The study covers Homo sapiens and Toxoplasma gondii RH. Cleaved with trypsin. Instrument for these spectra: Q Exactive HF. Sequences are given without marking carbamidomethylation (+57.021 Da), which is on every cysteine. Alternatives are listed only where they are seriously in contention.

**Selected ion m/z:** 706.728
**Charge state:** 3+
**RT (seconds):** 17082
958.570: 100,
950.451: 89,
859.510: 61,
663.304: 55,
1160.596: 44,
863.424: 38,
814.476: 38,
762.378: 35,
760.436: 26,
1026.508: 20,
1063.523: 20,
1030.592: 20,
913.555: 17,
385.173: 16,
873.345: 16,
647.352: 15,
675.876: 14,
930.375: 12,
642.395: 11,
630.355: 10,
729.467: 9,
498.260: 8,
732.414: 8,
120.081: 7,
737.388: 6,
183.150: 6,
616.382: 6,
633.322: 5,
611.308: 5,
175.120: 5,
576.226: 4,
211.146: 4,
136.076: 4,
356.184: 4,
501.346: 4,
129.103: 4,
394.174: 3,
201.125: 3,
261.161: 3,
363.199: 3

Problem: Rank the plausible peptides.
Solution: {"LEGPHLIVVPLSTVGNWMR": "99%"}

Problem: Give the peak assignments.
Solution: 175.120 [y1], 663.304 [y5], 762.378 [y6], 863.424 [y7], 950.451 [y8], 1063.523 [y9], 1160.596 [y10], 647.352 [b6], 760.436 [b7], 859.510 [b8], 958.570 [b9], 183.150 [internal PL-CO], 201.125 [internal LS], 211.146 [internal PL]

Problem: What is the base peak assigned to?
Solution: m/z 958.570 is b9: the first 9 residues (LEGPHLIVV), charge 1+.

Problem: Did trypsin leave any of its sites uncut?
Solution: No missed sites.